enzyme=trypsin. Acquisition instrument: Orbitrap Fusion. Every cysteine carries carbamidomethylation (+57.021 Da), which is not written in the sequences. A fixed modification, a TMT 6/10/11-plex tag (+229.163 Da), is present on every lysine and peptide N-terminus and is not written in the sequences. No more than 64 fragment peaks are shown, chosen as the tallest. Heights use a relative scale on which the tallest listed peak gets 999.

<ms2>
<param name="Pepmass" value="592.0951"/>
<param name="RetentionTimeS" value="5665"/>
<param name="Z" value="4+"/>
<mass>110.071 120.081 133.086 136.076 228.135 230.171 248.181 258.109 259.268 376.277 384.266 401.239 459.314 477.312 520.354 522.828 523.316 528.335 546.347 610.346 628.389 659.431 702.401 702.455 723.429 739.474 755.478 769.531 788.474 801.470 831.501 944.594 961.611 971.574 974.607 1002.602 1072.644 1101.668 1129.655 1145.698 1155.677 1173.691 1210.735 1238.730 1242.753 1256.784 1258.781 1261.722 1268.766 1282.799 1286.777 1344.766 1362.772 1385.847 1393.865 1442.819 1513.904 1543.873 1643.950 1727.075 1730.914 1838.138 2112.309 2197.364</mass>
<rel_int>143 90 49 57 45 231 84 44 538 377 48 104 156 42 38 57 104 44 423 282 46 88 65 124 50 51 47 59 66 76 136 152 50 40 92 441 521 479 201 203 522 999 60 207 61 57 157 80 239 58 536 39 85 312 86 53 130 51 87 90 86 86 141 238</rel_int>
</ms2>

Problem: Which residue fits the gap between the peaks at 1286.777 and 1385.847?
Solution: A residue mass of 99.068, that of valine (V), matches the observed gap of 99.070.

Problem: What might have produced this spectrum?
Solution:
1. KDELQTIVQELSM(ox)K: 0.99

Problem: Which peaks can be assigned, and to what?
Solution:
1173.691 b6+
1286.777 b7+
1155.677 b6-H2O+
1072.644 b5+
546.347 y3-CH4SO+
376.277 y1+
1385.847 b8+
610.346 y3+
1268.766 b7-H2O+
230.171 intact tag
1145.698 a6+
1258.781 a7+
459.314 y2-CH4SO+
944.594 b4+
831.501 b3+
1513.904 b9+
702.455 b2+
523.316 y2+
659.431 y4-CH4SO+
788.474 y5-CH4SO+
702.401 y10-H2O++
723.429 y4+
228.135 int(VQ)
258.109 int(QE)